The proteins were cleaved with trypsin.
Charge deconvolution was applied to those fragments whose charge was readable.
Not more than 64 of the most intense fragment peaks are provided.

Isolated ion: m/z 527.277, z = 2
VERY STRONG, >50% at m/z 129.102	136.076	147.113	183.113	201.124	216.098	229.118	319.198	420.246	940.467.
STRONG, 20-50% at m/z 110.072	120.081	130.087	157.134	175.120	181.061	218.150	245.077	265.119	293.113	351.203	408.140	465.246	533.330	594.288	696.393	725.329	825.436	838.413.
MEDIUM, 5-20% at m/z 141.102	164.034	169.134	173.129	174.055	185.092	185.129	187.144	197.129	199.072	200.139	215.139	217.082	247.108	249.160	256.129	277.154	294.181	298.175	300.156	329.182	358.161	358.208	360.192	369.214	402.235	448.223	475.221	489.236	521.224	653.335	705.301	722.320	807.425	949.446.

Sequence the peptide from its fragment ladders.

With m/z 527.277 and charge 2+, the precursor has a neutral mass of 1052.539 Da.

y ions, from the C-terminus, starting at water plus a proton (19.018):
y1 147.113: +128.095 = K
y2 218.150: +71.037 = A
y3 319.198: +101.048 = T
y4 420.246: +101.048 = T
y5 533.330: +113.084 = L/I
y6 696.393: +163.063 = Y
y7 825.436: +129.043 = E
y8 940.467: +115.031 = D
Step from the final y ion to the whole peptide (MH+): 113.08 = L/I

Here is the b series, read from the N-terminus and starting from a proton (1.007):
b2 229.118: +228.111 = a gap, perhaps D + L/I, or E + V, or M + P
b3 358.161: +129.043 = E
b4 521.224: +163.063 = Y

Matched peptide: LDEYITTAK. Calculated mass: 1052.539 Da. The steps do not tell L from I, so the letters chosen there are not shown by the ladders.

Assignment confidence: confident
Ion assignments: y1 = 147.113, y2 = 218.150, y3 = 319.198, y4 = 420.246, y5 = 533.330, y6 = 696.393, y7 = 825.436, y8 = 940.467, b2 = 229.118, b3 = 358.161, b4 = 521.224, y1-H2O = 129.102, y1-NH3 = 130.087, y2-H2O = 200.139, y4-H2O = 402.235, y7-H2O = 807.425, a2 = 201.124, int IT-CO = 187.144, int IT-H2O = 197.129, int IT = 215.139, int DE-CO = 217.082, int DE = 245.077, int YI-CO = 249.160, int EY-CO = 265.119, int YI = 277.154, int EY = 293.113, int DEY = 408.140, immonium Y = 136.076